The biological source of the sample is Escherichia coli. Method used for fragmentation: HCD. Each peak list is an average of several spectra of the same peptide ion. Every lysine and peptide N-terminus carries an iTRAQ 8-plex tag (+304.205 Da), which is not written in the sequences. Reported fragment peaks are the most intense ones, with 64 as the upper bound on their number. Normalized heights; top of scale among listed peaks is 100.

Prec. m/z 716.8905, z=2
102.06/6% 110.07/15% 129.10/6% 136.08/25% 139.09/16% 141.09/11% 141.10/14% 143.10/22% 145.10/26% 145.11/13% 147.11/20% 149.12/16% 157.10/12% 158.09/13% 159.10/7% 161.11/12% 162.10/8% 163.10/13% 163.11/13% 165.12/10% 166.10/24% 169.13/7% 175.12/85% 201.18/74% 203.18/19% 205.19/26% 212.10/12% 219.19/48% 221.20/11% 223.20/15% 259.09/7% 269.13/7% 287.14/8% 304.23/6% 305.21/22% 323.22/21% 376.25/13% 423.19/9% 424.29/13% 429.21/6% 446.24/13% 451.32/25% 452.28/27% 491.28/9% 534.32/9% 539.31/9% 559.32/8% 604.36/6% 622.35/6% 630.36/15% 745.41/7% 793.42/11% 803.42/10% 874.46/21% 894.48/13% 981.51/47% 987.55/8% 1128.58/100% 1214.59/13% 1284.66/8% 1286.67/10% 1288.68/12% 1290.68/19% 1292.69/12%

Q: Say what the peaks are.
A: 175.12 = y1 +R, 446.24 = y4 +AAE, 559.32 = y5 +I, 630.36 = y6 +A, 793.42 = y7 +Y, 894.48 = y8 +T, 981.51 = y9 +S, 452.28 = b1 +F, 539.31 = b2 +S, 803.42 = b4 +TY, 874.46 = b5 +A, 987.55 = b6 +I, 158.09 = y1-NH3, 287.14 = y2-NH3, 429.21 = y4-NH3, 622.35 = b3-H2O, 424.29 = a1, 423.19 = int(STYA), 102.06 = Imm-E, 136.08 = Imm-Y, 305.21 = whole tag

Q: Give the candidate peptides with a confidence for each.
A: FSTYAIAAER (very strong, 99%)